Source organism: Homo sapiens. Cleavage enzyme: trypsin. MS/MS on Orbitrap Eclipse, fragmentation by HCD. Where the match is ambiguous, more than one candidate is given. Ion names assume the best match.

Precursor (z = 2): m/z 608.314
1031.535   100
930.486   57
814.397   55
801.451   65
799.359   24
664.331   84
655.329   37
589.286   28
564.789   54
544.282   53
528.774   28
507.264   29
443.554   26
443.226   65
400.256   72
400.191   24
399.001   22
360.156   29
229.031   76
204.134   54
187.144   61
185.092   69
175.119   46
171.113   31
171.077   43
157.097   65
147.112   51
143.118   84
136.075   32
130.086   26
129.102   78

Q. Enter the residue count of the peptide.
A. Length: 12 residues.

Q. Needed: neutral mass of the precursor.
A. By the relation M = (m/z − 1.00728) × 2, M is 1214.613 Da.

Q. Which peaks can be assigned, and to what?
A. y1 at 147.112, y2 at 204.134, y4 at 400.256, y8 at 801.451, y9 at 930.486, y10 at 1031.535, y11(2+) at 564.789, b2 at 185.092, y1-H2O at 129.102, y1-NH3 at 130.086, y10-H2O(2+) at 507.264, b8-NH3 at 799.359, a2 at 157.097

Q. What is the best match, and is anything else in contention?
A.
1) SPTESVNTPVGK | confident, 99%

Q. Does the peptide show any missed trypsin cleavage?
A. None present.

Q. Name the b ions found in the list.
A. b2.